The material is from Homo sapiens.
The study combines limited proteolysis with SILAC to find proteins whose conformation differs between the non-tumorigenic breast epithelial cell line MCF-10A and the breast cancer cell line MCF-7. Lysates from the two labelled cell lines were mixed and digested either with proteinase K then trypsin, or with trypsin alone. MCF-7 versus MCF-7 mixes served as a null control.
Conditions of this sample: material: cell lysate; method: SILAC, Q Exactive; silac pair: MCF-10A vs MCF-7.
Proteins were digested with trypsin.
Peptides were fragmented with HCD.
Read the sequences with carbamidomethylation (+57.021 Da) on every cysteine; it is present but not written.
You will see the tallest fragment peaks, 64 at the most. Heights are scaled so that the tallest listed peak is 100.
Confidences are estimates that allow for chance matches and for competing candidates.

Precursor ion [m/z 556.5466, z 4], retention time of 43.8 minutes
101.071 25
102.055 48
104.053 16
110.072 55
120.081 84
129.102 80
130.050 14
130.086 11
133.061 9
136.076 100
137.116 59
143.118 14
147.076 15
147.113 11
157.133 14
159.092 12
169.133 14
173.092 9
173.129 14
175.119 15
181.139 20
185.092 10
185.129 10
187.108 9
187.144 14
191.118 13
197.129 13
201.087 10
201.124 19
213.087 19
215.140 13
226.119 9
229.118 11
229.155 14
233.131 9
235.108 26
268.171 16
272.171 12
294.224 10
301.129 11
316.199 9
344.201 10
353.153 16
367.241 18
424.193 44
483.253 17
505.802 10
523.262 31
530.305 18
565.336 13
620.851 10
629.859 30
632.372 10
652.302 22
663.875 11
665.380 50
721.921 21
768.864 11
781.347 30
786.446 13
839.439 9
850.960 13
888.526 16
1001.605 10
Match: HSQAVEELAEQLEQTKRVK (confidence 90%)
Formula: C94H159N29O33 | Precursor error: -3.7 ppm | Explained intensity: 42% | Cleavages seen: 11 of 18 | Protein's organism: Homo sapiens | Residues whose order the peaks leave open: H1-Q3, E13-V18
Peak identities: 101.071 immonium Q, 102.055 immonium E, 110.072 immonium H, 129.102 y1-H2O, 130.086 y1-NH3, 147.113 y1, 229.155 y2-NH3, 353.153 b3, 424.193 b4, 523.262 b5, 565.336 y9++, 620.851 y10-H2O++, 629.859 y10++, 652.302 b6, 665.380 y11++, 721.921 y12++, 781.347 b7, 786.446 y13++, 850.960 y14++, 888.526 y7, 1001.605 y8